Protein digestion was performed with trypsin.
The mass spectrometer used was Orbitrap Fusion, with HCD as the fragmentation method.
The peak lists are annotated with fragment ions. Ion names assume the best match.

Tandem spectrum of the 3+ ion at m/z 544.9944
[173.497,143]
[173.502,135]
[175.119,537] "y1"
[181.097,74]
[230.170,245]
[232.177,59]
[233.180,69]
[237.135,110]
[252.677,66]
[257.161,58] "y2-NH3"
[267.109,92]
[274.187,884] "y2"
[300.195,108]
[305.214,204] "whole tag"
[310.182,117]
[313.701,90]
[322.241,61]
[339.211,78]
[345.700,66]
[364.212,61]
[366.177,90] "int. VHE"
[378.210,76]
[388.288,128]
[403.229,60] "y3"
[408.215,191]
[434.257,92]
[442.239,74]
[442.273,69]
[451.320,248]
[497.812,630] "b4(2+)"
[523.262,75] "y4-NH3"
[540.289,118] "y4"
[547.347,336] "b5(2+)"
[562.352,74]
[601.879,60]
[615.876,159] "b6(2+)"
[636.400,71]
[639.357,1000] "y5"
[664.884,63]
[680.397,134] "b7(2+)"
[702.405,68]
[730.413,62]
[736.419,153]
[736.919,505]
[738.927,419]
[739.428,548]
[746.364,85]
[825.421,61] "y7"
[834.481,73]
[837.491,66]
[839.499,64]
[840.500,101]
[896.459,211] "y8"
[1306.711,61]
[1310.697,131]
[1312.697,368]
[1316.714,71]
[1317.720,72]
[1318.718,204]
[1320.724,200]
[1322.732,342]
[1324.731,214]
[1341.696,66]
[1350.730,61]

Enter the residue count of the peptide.
Number of residues: 9.

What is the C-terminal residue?
Arginine, written R.

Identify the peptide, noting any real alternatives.
1. (tmtpro)-K(tmtpro)AADVHEVR (0.99)